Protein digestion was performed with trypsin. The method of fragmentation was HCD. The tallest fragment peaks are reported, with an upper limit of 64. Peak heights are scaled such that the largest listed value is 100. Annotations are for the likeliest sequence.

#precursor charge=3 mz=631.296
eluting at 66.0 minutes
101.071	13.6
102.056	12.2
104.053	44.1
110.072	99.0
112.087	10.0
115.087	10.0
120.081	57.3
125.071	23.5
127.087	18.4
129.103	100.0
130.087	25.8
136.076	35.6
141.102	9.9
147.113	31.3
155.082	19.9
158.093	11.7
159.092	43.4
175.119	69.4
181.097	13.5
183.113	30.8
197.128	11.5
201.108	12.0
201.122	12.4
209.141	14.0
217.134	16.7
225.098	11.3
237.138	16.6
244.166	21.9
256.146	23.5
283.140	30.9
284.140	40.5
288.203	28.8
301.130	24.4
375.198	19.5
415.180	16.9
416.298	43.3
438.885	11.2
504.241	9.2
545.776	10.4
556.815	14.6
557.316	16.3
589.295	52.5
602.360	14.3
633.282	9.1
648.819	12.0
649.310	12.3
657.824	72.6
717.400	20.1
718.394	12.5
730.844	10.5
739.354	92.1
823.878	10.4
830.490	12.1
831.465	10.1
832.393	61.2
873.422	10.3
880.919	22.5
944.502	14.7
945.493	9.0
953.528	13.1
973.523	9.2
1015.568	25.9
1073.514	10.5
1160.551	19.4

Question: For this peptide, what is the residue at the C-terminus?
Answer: Arginine, written R.

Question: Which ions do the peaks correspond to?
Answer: imm E = 102.056, imm M = 104.053, imm H = 110.072, imm R-NH3 = 112.087, imm Y = 136.076, y1-NH3 = 158.093, imm W = 159.092, y1 = 175.119, internal SL-H2O = 183.113, a2 = 201.108, internal SL = 201.122, internal HS = 225.098, internal PW-CO = 256.146, internal PW = 284.140, internal YH = 301.130, y3 = 375.198, b3 = 415.180, y4 = 504.241, y9++ = 545.776, y10++ = 589.295, y5 = 633.282, y11-H2O++ = 648.819, y11-NH3++ = 649.310, y11++ = 657.824, y12-NH3++ = 730.844, y12++ = 739.354, y13-NH3++ = 823.878, y13++ = 832.393, y14++ = 880.919, y9-NH3 = 1073.514, y10-NH3 = 1160.551

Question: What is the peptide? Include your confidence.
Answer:
#1 MPWYHSSLTREEAER	0.99

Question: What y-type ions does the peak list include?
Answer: y1, y3, y4, y5, y9, y10, y11, y12, y13 and y14.

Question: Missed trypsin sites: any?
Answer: Yes; the enzyme missed 1, after R10.

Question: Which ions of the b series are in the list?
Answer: b3.

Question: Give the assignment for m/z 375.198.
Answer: Assignment for m/z 375.198: y3, i.e. the last 3 residues (AER), charge 1+.